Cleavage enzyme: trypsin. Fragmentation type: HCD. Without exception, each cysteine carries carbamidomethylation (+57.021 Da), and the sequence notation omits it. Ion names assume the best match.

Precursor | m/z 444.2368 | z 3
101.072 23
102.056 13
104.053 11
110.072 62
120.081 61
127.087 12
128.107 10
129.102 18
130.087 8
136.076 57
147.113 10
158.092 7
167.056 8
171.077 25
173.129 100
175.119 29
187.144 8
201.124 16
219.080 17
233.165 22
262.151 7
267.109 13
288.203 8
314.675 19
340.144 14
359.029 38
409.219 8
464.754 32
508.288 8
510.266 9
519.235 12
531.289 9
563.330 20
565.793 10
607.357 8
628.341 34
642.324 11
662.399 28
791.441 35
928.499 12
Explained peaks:
175.119 y1
563.330 y4
662.399 y5
791.441 y6
928.499 y7
464.754 y7(2+)
565.793 y9(2+)
201.124 b2
158.092 y1-17
173.129 a2
267.109 int(HE)
340.144 int(AMH)
101.072 Q immonium
102.056 E immonium
104.053 M immonium
110.072 H immonium
120.081 F immonium
Top candidate: TVAMHEVFLQR
How sure: 99%
Formula: C59H95N17O16S
Calculated monoisotopic mass: 1329.6863 Da
Intensity explained: 57%
Bond coverage: 6 of 10
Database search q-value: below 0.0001
Residues whose order the peaks leave open: T1-V2, A3-M4, F8-Q10